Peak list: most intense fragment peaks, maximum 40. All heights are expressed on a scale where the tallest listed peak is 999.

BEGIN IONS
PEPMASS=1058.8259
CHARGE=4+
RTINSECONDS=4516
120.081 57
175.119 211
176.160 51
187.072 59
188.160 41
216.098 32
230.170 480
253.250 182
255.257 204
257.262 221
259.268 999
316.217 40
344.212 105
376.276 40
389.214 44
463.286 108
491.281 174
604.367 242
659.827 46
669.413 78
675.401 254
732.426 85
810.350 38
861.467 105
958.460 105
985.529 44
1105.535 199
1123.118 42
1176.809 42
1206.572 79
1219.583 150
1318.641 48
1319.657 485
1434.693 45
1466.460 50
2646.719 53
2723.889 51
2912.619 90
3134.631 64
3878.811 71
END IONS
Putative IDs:
* [+229.1629]-NFLAGEEDNVISQIQK[+229.1629]PVK[+229.1629]DLTFPGSAQEVDR [0.99]
Modified residues: a TMT 6/10/11-plex tag on the N-terminus, a TMT 6/10/11-plex tag on K16 and a TMT 6/10/11-plex tag on K19; Error: +0.3 ppm; Cleavages seen: 16 of 31; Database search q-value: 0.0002
Peak labels: y12 (1319.657), cleaved tag (230.170), b4 (675.401), b3 (604.367), y1 (175.119), b8 (1105.535), b2 (491.281), b9 (1219.583), a2 (463.286), b1 (344.212), b6 (861.467), y9 (958.460), b5 (732.426), y11 (1206.572), PVK[+229.1629]D internal (669.413), GE internal (187.072), imm F (120.081), b10 (1318.641), y13 (1434.693), y16-H2O^2 (985.529), y3 (389.214), b16^2 (1123.118), a1 (316.217), SQ internal (216.098)

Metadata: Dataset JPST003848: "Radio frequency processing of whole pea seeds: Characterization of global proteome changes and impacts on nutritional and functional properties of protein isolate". The sample was taken from Lathyrus oleraceus subsp. oleraceus. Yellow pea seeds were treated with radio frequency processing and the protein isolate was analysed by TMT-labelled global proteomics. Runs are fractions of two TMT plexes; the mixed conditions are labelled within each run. Sample conditions: material: seed protein isolate. The digestion used trypsin. Acquisition was done on Q Exactive.